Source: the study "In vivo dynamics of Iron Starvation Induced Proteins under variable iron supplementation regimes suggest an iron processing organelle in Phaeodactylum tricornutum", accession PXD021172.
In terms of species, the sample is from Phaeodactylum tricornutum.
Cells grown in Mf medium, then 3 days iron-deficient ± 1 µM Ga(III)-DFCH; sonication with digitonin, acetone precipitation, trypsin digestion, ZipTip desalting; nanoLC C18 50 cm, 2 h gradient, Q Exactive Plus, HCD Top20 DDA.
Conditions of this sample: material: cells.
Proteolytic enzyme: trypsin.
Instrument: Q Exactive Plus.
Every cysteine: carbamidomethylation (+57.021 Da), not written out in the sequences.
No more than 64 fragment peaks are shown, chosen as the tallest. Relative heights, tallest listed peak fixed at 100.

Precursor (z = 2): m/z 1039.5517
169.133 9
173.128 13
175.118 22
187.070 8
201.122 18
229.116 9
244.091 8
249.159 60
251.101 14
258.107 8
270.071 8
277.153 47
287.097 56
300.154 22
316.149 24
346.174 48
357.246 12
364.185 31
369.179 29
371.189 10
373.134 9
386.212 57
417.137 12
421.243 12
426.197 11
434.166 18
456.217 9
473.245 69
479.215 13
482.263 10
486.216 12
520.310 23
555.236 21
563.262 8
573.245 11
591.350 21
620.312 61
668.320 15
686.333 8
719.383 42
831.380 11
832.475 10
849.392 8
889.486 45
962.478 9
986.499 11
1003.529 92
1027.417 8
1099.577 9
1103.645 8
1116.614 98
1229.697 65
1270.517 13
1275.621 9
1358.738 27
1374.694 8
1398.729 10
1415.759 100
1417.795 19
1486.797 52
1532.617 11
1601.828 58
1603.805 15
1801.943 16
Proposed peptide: LYSLDAGEIINGLVFSPNR, 99%
Modified residues: none
Chemical formula: C94H148N24O29
Precursor error: +2.1 ppm
Matched intensity: 75%
Cleavages seen: 15 of 18
Protein match: Uncharacterized protein (PHATRDRAFT_28694, B7G365)
Residues: 234-252
Protein's organism: Phaeodactylum tricornutum
Neutral mass: 2077.089 Da
Order not shown by the fragments: L1-Y2, G12-L13, P17-N18
Matched peaks: 173.128 [int. SL-CO], 175.118 [y1], 187.070 [int. DA], 201.122 [int. SL], 229.116 [int. LD], 244.091 [int. DAG], 249.159 [a2], 251.101 [int. YS], 258.107 [int. AGE], 277.153 [b2], 300.154 [int. LDA], 316.149 [int. SLD], 346.174 [b3-H2O], 364.185 [b3], 371.189 [int. AGEI], 373.134 [int. DAGE], 386.212 [y3], 456.217 [y4-NH3], 473.245 [y4], 479.215 [int. YSLD], 620.312 [y5], 719.383 [y6], 831.380 [b8-H2O], 849.392 [b8], 889.486 [y8], 962.478 [b9], 986.499 [y9-NH3], 1003.529 [y9], 1099.577 [y10-NH3], 1116.614 [y10], 1229.697 [y11], 1358.738 [y12], 1398.729 [y13-NH3], 1415.759 [y13], 1486.797 [y14], 1601.828 [y15], 1801.943 [y17]